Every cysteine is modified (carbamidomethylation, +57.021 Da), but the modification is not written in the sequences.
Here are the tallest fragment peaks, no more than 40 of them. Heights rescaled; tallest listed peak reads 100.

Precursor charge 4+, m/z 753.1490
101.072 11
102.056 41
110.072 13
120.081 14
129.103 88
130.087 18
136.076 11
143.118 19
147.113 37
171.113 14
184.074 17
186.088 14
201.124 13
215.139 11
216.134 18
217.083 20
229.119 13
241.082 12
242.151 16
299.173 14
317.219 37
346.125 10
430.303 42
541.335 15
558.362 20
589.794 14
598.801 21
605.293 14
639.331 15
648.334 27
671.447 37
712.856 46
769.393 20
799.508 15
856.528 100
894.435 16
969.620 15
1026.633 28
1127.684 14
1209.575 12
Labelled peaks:
y(8): 856.528
y(1)-H2O: 129.103
b(13) 2+: 712.856
y(4): 430.303
Imm-E: 102.056
y(3): 317.219
y(1): 147.113
y(6): 671.447
y(10): 1026.633
b(12) 2+: 648.334
b(11) 2+: 598.801
internal-SE: 217.083
b(14) 2+: 769.393
y(5): 558.362
internal-GL-CO: 143.118
b(2): 216.134
y(1)-NH3: 130.087
internal-QL: 242.151
b(12)-H2O 2+: 639.331
y(5)-NH3: 541.335
y(7): 799.508
y(9): 969.620
internal-GL: 171.113
b(11)-H2O 2+: 589.794
y(11): 1127.684
internal-LGQ: 299.173
internal-GQ: 186.088
internal-LS: 201.124
internal-VE: 229.119
Imm-Q: 101.072
internal-SEE: 346.125
Interpretation: SKPRPEGLEDSVELSEETGLGQLQLGLK
Estimated probability: 0.99
Modified residues: none | Molecular formula: C129H217N35O47 | Theoretical neutral mass: 3008.5666 Da | Mass error: +0.1 ppm | Explained intensity: 87% | Backbone bonds with an ion: 15 of 27 | From protein: Mitochondrial import receptor subunit tom70 (tom70, P23231) | Species: Neurospora crassa | Observed mass: 3008.567 Da

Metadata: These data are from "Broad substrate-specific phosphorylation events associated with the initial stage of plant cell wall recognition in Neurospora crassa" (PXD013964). The sample originates from Neurospora crassa. Experimental condition: strain: FGSC 2489; genotype: wild type; medium: Vogel's salts, pre-grown on 2% sucrose; treatment: cellobiose; dose: 0.5%; time: 2 minute. The protease here was trypsin. For these measurements the instrument was Q Exactive.